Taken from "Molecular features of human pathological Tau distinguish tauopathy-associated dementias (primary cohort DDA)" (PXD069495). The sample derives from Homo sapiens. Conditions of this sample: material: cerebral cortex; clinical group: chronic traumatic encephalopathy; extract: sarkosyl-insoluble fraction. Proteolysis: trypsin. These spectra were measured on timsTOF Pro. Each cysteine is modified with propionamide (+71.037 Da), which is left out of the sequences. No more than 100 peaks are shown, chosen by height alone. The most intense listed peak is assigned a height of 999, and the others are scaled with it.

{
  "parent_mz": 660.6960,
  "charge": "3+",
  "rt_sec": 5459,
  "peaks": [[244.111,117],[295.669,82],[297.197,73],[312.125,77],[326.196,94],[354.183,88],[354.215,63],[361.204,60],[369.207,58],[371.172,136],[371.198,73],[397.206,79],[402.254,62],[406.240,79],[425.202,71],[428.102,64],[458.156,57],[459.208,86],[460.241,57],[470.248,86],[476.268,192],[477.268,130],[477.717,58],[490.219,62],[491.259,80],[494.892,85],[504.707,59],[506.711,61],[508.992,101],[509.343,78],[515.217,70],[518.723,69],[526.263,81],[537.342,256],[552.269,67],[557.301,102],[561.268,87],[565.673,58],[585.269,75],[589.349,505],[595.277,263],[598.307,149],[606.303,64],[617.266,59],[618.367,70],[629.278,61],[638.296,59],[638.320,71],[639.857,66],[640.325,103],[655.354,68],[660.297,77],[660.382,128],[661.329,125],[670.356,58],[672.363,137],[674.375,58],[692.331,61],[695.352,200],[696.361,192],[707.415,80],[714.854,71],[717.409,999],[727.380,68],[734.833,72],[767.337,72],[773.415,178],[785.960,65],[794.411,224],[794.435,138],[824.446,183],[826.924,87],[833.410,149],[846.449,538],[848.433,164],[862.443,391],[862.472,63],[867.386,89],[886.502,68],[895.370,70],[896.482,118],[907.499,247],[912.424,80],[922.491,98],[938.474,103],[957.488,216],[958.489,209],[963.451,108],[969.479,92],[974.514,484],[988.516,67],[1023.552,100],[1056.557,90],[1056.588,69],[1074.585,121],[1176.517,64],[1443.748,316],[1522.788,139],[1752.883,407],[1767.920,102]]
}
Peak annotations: 476.268 = y4; 589.349 = y5 +I; 717.409 = y7 +GA; 846.449 = y8 +E; 974.514 = y9 +Q; 1443.748 = y13; 1767.920 = y16 +PNL; 537.342 = b5; 907.499 = b8 +PCV; 957.488 = y9-NH3; 1056.557 = y10-NH3; 826.924 = y15-H2O²⁺; 406.240 = b4-H2O; 509.343 = a5; 371.172 = PCV internal; 695.352 = PNLPCV internal; 477.268 = y4 M+1; 958.489 = y9-NH3 M+1
Putative IDs:
- VLPNLPCVVQEGAIVMAR [0.90]
Modified residues: only the fixed ones
Chemical formula: C87H150N24O24S2
Theoretical neutral mass: 1979.0696 Da
Precursor error: -1.7 ppm
Backbone bonds with an ion: 8 of 17
Organism: Homo sapiens